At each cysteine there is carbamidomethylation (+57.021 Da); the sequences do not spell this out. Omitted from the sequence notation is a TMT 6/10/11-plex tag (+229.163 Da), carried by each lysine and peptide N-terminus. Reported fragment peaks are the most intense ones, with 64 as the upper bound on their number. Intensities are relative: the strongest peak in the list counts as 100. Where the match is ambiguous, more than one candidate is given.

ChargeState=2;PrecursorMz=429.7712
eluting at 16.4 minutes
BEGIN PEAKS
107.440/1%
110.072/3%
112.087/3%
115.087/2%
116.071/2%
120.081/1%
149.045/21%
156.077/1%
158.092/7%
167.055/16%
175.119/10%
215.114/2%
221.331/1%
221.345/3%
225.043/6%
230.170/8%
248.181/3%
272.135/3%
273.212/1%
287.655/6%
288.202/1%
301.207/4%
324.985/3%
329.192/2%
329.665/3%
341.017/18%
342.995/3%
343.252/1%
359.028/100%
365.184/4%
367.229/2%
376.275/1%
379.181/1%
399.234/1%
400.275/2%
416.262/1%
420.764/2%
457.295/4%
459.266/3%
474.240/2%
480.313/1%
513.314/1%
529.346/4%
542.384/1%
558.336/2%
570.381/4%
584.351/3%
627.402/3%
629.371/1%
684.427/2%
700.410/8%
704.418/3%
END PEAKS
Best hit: AVGLGGR - 99%
Chemical formula: C34[13C]4H68N11[15N]O10 | Calculated monoisotopic mass: 857.5286 Da | Error: -0.9 ppm | Bond coverage: 6 of 6 | Organism: Oceanidesulfovibrio marinus | Measured neutral mass: 857.528 Da | Stretches of unproven order: none
Annotation:
y1	175.119
whole tag	230.170
y1-NH3	158.092
b3	457.295
b1	301.207
b4	570.381
b5	627.402
y3-NH3	272.135
R-NH3 immonium	112.087
y5	459.266
y2-NH3	215.114
y6	558.336
b6	684.427
b2	400.275
precursor-H2O++	420.764
a1	273.212
a4	542.384

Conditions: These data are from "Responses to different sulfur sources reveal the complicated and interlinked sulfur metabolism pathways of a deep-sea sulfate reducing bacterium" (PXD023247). The sample material stems from Oceanidesulfovibrio marinus. The sample: run type: fraction series; strain: CS1; material: cells. The proteins had been digested by trypsin. The peptide ions were fragmented by HCD; the mass spectrometer was Q Exactive Plus.